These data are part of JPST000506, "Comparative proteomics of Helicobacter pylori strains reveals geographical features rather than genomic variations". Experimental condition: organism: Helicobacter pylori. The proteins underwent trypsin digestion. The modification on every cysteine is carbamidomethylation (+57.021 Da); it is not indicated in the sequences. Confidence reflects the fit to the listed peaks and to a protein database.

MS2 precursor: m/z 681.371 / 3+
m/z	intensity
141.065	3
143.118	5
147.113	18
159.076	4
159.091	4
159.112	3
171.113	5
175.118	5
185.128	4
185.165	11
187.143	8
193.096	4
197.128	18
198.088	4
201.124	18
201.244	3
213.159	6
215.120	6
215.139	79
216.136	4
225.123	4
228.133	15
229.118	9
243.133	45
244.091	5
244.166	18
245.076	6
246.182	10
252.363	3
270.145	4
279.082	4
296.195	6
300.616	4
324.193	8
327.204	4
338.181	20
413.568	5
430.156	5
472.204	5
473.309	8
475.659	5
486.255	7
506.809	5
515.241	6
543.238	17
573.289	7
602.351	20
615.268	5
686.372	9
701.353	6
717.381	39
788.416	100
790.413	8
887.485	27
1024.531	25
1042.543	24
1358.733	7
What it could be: {"ELVQSKLEDLVADENLVK": 0.99}
Elemental formula: C89H152N22O32
Bonds covered: 9 of 17
Peak annotations:
y_1 147.113
y_2 246.182
y_4 473.309
y_5 602.351
y_6 717.381
y_7 788.416
y_8 887.485
b_2 243.133
b_9 1042.543
b_2-H2O 225.123
b_3-H2O 324.193
b_9-H2O 1024.531
a_2 215.139
int VA-CO 143.118
int VA 171.113
int LV-CO 185.165
int DL-CO 201.124
int LV 213.159
int SK 216.136
int VQ 228.133
int DL 229.118
int ED 245.076
int NLV 327.204
int ADEN 430.156
int DENL 472.204
int KLED 486.255